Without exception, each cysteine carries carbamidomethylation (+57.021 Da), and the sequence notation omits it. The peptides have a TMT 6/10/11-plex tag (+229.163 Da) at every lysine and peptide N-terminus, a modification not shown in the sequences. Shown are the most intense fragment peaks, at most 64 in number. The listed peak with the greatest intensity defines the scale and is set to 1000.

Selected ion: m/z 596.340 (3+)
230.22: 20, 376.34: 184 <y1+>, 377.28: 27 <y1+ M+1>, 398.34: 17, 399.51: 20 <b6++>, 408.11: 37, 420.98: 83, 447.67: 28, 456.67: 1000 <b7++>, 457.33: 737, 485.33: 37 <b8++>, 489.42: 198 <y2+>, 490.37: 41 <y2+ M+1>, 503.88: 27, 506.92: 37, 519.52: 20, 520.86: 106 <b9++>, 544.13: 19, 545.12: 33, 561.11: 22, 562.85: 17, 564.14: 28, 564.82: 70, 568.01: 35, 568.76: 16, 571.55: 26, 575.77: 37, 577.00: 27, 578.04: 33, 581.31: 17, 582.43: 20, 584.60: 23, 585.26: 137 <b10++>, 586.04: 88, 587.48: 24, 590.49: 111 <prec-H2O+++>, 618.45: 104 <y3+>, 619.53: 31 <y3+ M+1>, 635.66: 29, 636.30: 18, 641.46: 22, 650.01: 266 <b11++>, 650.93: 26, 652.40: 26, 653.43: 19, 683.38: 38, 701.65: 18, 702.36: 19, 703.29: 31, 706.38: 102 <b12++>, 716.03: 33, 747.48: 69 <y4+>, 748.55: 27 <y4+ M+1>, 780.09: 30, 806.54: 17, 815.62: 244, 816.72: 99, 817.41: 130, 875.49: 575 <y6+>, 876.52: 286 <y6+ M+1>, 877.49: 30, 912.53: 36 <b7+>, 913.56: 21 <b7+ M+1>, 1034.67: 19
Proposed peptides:
  RLGSGPDGAEEIK (confidence 99%)
Share of listed intensity explained: 59%; Cleavages seen: 7 of 12; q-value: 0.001; Protein's organism: Homo sapiens; Specificity: one end was not made by the enzyme; Residues whose order the peaks leave open: R1-P6

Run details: The sample was taken from Homo sapiens. The sample: fraction: 18. Protein digestion was performed with trypsin. Fragment spectra were generated by CID and measured on Orbitrap Fusion Lumos. MS2 resolution: low (0.5 m/z tolerance).